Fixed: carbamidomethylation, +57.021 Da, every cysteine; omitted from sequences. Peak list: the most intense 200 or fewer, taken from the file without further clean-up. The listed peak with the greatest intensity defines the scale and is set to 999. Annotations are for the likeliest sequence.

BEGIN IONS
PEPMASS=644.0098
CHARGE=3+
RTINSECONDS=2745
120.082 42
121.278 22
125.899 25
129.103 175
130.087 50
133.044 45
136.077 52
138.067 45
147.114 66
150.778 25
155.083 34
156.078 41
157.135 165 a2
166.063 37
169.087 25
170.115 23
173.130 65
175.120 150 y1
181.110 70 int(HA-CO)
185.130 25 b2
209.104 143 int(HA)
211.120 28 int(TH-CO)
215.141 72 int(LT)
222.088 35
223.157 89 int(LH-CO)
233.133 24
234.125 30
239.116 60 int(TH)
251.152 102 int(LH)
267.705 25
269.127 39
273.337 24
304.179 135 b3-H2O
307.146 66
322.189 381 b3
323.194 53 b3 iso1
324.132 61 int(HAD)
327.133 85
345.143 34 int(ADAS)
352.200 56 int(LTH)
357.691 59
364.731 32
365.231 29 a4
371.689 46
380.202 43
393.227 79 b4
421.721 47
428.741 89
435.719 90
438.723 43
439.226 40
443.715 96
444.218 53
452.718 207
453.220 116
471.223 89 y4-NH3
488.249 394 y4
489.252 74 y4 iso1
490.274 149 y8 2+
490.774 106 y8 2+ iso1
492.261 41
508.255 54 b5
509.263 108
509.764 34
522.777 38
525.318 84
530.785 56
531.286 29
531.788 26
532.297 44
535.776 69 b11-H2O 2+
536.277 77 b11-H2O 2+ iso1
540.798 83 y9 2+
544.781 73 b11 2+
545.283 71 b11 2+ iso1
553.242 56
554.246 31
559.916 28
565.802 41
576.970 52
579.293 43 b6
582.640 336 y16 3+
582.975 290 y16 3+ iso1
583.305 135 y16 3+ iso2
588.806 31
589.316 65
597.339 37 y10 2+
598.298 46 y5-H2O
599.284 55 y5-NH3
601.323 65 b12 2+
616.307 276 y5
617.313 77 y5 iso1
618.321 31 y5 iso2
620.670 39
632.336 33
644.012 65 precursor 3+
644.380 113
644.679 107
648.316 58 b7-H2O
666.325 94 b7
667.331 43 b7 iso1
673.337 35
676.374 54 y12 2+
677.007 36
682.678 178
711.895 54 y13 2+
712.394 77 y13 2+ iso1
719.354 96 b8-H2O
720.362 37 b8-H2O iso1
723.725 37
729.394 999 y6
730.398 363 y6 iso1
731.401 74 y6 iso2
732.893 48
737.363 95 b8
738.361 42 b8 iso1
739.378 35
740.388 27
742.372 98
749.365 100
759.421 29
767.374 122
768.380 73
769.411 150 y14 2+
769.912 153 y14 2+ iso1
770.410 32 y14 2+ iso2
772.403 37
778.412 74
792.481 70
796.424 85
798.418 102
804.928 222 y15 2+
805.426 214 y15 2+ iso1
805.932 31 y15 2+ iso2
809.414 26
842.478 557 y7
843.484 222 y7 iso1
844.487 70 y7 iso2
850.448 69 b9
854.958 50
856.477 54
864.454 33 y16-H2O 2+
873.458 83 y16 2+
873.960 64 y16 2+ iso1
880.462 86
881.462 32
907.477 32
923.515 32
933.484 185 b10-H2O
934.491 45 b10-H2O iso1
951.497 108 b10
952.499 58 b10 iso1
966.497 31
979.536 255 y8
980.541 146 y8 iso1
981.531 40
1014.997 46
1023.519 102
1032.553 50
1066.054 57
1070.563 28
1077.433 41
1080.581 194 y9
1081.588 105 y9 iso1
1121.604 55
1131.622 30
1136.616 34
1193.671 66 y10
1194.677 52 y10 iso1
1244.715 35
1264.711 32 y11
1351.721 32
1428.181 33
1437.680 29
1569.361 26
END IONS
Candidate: ALHADASALTHILQPSER (high)
Modifications: none
Explained intensity: 65%
Bond coverage: 14 of 17
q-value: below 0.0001
Protein: Dynactin subunit 1 (LOC113492373, A0A7E5VBP3)
Location: 774-791
Protein's organism: Trichoplusia ni
Order not shown by the fragments: A1-L2, P15-E17

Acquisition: Source organism: Trichoplusia ni. The sample: strain: High Five cells; material: purified recombinant human UBR4/KCMF1/CALM1 complex with copurified insect proteins; extract: HisTrap affinity and size-exclusion purification. Digestion of the proteins employed trypsin. Instrument and fragmentation method: Orbitrap Exploris 480, HCD.